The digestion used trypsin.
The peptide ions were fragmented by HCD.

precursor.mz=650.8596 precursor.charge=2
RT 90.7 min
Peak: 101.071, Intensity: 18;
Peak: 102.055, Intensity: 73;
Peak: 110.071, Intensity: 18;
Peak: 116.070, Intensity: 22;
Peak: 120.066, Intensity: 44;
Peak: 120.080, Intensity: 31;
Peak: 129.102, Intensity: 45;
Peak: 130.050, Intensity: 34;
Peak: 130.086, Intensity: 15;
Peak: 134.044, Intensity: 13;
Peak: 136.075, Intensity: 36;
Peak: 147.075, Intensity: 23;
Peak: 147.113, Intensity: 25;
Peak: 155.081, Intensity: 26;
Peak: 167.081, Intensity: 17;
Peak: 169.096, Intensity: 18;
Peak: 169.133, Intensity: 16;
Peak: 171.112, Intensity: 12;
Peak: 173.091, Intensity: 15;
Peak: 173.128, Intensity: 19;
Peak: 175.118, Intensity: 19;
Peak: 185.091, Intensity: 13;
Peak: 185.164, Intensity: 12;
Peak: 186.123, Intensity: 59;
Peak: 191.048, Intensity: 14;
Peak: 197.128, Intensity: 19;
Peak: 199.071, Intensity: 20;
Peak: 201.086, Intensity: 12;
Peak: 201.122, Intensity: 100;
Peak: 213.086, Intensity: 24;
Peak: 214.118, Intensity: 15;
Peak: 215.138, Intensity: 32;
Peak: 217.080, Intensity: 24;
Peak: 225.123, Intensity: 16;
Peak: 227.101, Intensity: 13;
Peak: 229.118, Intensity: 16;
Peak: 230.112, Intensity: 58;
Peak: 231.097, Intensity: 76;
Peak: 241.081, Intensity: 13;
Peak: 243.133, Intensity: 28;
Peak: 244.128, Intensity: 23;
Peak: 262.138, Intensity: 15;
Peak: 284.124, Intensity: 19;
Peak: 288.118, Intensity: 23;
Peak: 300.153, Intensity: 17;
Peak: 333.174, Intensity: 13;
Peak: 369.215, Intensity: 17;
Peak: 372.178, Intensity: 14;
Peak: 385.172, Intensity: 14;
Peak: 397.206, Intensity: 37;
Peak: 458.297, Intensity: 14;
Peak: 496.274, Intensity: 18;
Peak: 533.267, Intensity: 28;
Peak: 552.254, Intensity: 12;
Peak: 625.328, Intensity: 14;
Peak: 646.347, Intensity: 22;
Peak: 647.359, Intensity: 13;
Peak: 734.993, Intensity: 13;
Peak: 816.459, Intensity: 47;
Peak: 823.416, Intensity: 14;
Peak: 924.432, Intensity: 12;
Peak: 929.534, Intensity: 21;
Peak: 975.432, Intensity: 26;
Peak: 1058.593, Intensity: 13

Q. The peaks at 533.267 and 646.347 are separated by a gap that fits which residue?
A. The peaks are 113.080 apart, matching leucine or isoleucine (L/I) with residue mass 113.084.

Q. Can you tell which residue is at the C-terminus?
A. Arginine, written R.

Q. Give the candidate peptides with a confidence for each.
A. ELELGILEQTR
Certainty: secure, 99%
Also possible: none in contention

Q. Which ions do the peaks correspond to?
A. 101.071: Imm-Q, 102.055: a1, 175.118: y1, 215.138: a2, 225.123: b2-18, 243.133: b2, 300.153: int ELG, 372.178: b3, 533.267: y4, 646.347: y5, 816.459: y7, 929.534: y8, 1058.593: y9